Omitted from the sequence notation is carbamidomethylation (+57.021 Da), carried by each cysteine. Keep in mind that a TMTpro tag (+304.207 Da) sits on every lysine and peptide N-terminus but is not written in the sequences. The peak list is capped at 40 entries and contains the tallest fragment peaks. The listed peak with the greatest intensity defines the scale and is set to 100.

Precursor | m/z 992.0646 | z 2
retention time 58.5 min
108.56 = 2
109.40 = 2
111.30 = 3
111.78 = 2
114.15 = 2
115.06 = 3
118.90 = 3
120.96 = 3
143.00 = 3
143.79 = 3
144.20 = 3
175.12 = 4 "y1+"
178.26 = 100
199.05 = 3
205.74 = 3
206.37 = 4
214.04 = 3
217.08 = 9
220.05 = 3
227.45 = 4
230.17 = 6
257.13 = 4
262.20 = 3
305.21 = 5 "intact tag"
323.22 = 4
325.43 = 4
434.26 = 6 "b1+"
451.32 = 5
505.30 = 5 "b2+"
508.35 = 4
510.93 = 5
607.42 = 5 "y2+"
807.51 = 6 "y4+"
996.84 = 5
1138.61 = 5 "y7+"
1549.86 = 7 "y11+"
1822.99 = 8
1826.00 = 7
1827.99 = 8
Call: EAVQLMAEAEKR
Probability correct: 90%
Alternative assignments: nothing close
Modifications: only the fixed ones
Elemental formula: C73[13C]14H149N19[15N]4O26S
Precursor error: +1.5 ppm
Cleavages seen: 6 of 11
Protein match: Beta-soluble NSF attachment protein (Napb, P28663)
Residues: 9-20
Precursor neutral mass: 1982.115 Da
Order not shown by the fragments: V3-L5, M6-E8, A9-E10

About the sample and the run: This sample is of Mus musculus origin. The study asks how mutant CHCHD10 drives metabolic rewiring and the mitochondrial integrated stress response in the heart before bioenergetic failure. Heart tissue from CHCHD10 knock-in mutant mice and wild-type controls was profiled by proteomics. Conditions of this sample: material: heart. The peptides come from proteins digested with trypsin. Mass spectrometer: Orbitrap Fusion Lumos. Fragmentation method: HCD.